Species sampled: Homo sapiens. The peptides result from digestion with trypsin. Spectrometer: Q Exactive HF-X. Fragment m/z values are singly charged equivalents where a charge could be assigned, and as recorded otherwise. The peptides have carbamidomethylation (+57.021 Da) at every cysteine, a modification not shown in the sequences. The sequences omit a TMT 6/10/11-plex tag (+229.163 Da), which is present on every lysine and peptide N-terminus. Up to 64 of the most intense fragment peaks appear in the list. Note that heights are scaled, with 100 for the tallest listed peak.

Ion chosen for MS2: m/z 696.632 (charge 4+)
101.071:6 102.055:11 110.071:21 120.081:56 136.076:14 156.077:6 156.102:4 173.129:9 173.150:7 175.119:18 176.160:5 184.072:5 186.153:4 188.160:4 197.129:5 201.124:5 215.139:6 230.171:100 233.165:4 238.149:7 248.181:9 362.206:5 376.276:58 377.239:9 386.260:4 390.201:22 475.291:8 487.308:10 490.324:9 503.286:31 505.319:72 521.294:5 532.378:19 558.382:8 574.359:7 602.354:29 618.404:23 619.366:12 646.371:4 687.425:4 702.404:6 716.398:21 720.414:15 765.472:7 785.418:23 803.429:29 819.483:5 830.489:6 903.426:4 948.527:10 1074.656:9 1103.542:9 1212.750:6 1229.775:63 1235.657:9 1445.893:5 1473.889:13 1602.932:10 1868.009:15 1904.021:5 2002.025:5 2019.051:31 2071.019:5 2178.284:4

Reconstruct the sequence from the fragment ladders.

Precursor (4+) at m/z 696.632: neutral mass 2782.499 Da.

With water plus a proton (19.018) as the starting point, the y ladder from the C-terminus reads:
y1 376.276: +357.258 = K(+229.16)
y2 505.319: +129.043 = E
y3 618.404: +113.085 = L/I
y4 765.472: +147.068 = F
y? 1868.009: +1102.537 = residues not identified by this step
How far from the last y ion to MH+? 915.50 = residues not identified by this step

Here is the b series, read from the N-terminus and starting from a proton (1.007):
b1 390.201: +389.194 = C(+57.02) with the terminal +229.16
b2 503.286: +113.085 = L/I
b3 602.354: +99.068 = V
b4 716.398: +114.044 = N
b5 803.429: +87.031 = S
b? 1473.889: +670.460 = residues not identified by this step
b? 1602.932: +129.043 = E
b? 1904.021: +301.089 = a gap that fits D + W (order open)
b? 2019.051: +115.030 = D

Between the cleavages of b 803.429 and y 1868.009, by the precursor mass: 113.08 = L/I
Between the cleavages of b 1473.889 and y 1868.009, by the precursor mass: 557.38 = residues not identified by this step

The steps fix CLVNSL<gap 557.38>E<gap 301.089>DFLEK, where a mass stands for residues that they leave open. Leu and Ile weigh the same, so both are written L.

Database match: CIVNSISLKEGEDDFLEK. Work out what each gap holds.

The gap of 557.38 is SLK[TMT6plex], calculated 557.374.
The gap of 301.089 is GED, calculated 301.091.
Total: 2782.503 Da calculated, 2782.499 Da from the precursor.

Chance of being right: 99%
What each peak is: 102.06 is imm(E), 120.08 is imm(F), 173.13 is int SI-CO, 201.12 is int SI, 230.17 is whole tag, 362.21 is a1, 376.28 is y1, 390.20 is b1, 475.29 is a2, 487.31 is y2-H2O, 503.29 is b2, 505.32 is y2, 558.38 is int SLK, 574.36 is a3, 602.35 is b3, 618.40 is y3, 687.43 is int SLKE, 716.40 is b4, 765.47 is y4, 785.42 is b5-H2O, 803.43 is b5, 1445.89 is a9, 1473.89 is b9, 1602.93 is b10, 1868.01 is y12, 1904.02 is b13, 2002.03 is b14-NH3, 2019.05 is b14